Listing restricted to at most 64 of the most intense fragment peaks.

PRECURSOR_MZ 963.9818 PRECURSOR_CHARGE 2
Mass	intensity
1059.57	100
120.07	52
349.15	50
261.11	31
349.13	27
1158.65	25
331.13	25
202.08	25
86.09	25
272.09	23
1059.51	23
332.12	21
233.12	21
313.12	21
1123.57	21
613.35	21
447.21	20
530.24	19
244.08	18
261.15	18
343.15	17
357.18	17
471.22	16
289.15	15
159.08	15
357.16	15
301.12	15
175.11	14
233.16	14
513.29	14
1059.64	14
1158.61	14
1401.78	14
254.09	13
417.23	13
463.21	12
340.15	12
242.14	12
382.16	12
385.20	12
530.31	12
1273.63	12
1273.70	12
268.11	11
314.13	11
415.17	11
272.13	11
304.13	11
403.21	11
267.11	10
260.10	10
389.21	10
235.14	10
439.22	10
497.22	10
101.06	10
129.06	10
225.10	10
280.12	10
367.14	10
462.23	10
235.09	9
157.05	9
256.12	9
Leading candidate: NSFLQDVPYWM(+15.99)LQNR, 0.99
Calculated monoisotopic mass: 1925.9094 Da
Mass error: +20.6 ppm
Bond coverage: 7 of 14
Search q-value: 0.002
Order taken from the database: N1-S2, Q5-V7, P8-M11, N14-R15
Fragment assignments:
mz,ion
349.15,b3
331.13,b3-H2O
202.08,b2
332.12,b3-NH3
1123.57,y8
613.35,y5-CH4SO
289.15,y2
513.29,y4-NH3
1158.61,y9-CH4SO
417.23,y3
530.31,y4
1273.63,y10-CH4SO
272.13,y2-NH3
462.23,b4

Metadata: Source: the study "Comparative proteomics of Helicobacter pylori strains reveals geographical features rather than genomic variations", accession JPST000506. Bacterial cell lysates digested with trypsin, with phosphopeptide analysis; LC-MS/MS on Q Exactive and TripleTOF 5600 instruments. Sample conditions: organism: Helicobacter pylori. The protein sample was treated with trypsin for digestion.